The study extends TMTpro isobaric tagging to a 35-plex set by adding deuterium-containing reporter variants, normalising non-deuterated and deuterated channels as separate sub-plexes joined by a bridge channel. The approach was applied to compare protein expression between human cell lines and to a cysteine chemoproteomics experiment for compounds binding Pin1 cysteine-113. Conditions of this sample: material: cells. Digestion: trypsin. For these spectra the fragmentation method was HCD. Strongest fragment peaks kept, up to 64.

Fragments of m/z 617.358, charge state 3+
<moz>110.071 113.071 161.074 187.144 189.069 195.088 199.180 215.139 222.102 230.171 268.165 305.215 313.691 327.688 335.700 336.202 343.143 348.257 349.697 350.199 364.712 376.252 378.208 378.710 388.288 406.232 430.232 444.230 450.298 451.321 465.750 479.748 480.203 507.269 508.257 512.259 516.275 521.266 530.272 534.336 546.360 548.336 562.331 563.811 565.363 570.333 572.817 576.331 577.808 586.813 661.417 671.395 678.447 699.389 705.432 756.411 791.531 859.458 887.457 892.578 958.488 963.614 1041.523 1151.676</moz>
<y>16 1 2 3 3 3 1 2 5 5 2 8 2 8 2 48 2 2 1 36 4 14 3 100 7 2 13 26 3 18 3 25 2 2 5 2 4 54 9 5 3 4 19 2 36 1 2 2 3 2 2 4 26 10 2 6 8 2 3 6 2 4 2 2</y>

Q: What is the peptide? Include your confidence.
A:
* [TMTpro]-AWHGMATLLNK[TMTpro] 99%

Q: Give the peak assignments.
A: 451.321 (y1) | 565.363 (y2) | 678.447 (y3) | 791.531 (y4) | 892.578 (y5) | 963.614 (y6) | 1151.676 (y8) | 376.252 (b1) | 562.331 (b2) | 699.389 (b3) | 350.199 (b3^2) | 756.411 (b4) | 378.710 (b4^2) | 887.457 (b5) | 444.230 (b5^2) | 958.488 (b6) | 479.748 (b6^2) | 530.272 (b7^2) | 586.813 (b8^2) | 548.336 (y2-NH3) | 661.417 (y3-NH3) | 1041.523 (b7-H2O) | 521.266 (b7-H2O^2) | 577.808 (b8-H2O^2) | 348.257 (a1) | 534.336 (a2) | 671.395 (a3) | 859.458 (a5) | 161.074 (int. GM-CO) | 187.144 (int. TL-CO) | 189.069 (int. GM) | 195.088 (int. HG) | 215.139 (int. TL) | 110.071 (immonium H) | 305.215 (tag ion)

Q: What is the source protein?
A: Kelch-like protein 22 (KLHL22, Q53GT1), residues 484 to 494.